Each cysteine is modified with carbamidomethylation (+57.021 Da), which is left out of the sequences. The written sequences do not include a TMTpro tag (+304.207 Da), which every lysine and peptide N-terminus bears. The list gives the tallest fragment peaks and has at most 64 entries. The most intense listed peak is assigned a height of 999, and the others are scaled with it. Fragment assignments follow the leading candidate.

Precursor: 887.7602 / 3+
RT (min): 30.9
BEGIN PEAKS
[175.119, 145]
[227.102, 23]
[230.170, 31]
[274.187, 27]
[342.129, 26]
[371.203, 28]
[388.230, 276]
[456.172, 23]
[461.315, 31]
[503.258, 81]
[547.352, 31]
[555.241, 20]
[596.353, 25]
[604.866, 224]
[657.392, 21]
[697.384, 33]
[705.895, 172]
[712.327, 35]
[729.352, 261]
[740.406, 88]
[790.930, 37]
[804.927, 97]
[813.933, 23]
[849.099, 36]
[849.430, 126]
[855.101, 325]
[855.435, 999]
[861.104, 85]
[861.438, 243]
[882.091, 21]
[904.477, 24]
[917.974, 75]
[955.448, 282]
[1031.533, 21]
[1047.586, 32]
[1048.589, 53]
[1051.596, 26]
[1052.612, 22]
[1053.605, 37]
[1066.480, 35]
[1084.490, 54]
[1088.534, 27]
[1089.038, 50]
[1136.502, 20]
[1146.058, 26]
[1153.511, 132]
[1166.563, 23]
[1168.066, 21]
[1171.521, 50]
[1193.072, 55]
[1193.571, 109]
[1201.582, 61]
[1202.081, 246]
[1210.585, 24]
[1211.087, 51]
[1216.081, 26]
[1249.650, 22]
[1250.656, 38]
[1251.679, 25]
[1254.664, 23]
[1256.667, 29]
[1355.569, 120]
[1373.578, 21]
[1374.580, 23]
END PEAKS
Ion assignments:
mz,ion
175.12,y1
227.10,int. EP
274.19,y2
342.13,int. PED
371.20,y3-NH3
388.23,y3
456.17,int. PEDN
461.32,b1
503.26,y4
547.35,b4²⁺
555.24,int. PEDNV
596.35,b5-NH3²⁺
604.87,b5²⁺
697.38,b7-NH3²⁺
705.90,b7²⁺
712.33,y6-NH3
729.35,y6
740.41,b8-H3PO4²⁺
804.93,b9-H3PO4²⁺
855.10,precursor-H3PO4³⁺
882.09,precursor-NH3³⁺
917.97,b11-H3PO4²⁺
955.45,y8
1066.48,y9-H2O
1084.49,y9
1088.53,b14-H3PO4²⁺
1089.04,b14-H3PO4²⁺+i
1153.51,y10-H3PO4
1355.57,y12-H3PO4
Proposed sequence: RKAEDSDS[Phospho]EPEPEDNVR
ID confidence: strong, 95%
Other possibilities: n/a
Formula: C94[13C]14H176N27[15N]4O44P
Calculated monoisotopic mass: 2660.2576 Da
Precursor error: +0.4 ppm
Backbone bonds with an ion: 11 of 16
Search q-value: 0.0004
Protein match: 5'-3' exoribonuclease 2 (XRN2, Q9H0D6)
Protein positions: 494-510
Taxon: Homo sapiens
Neutral mass: 2660.259 Da

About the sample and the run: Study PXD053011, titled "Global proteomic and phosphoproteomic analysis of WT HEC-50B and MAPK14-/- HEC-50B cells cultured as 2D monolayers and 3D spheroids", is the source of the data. The sample is from Homo sapiens. Experimental condition: strain: HEC-50B; material: cells; time: 12 days culture; extract: phosphopeptides (Fe-NTA enrichment); mixed conditions: wild type and MAPK14 knockout, 2D monolayer and 3D spheroid; fraction: 2. Cleavage enzyme: trypsin. The mass spectrometer used was Orbitrap Exploris 480, with HCD as the fragmentation method.